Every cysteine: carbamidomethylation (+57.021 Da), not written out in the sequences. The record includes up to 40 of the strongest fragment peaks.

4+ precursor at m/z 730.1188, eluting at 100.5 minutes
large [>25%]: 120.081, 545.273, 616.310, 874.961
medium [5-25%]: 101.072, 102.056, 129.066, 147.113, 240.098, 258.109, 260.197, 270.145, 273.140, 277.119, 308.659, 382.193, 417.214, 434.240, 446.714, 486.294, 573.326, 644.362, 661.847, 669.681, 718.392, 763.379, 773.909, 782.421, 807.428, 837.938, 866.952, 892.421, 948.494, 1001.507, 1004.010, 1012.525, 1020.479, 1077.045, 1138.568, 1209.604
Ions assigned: 101.07 [Imm-Q], 102.06 [Imm-E], 120.08 [Imm-F], 147.11 [y_1], 240.10 [internal EQ-H2O], 258.11 [internal EQ], 260.20 [y_2], 277.12 [internal FE], 486.29 [y_4], 573.33 [y_5], 644.36 [y_6], 661.85 [y_12++], 718.39 [y_13++], 773.91 [y_14-NH3++], 782.42 [y_14++], 807.43 [y_7], 837.94 [y_15-NH3++], 874.96 [y_16++], 948.49 [y_17++], 1001.51 [y_9], 1004.01 [y_18-NH3++], 1012.53 [y_18++], 1077.05 [y_19++], 1138.57 [y_10], 1209.60 [y_11]
Candidate sequences:
1) [+42.0106]-AGTFQAFEQFGQQLLAHGHYASPEIK (0.90)
Mods: acetylation on the N-terminus | Calculated mass: 2916.4195 Da | Matched intensity: 57% | Bond coverage: 16 of 25 | Source protein: Spectrin alpha chain, non-erythrocytic 1 (SPTAN1, Q13813)

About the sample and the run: Material from Homo sapiens was analysed. Sample details: material: kidney tissue; method: LC-MS/MS, Q Exactive HF. The digest was prepared with trypsin. How were the ions fragmented? By HCD.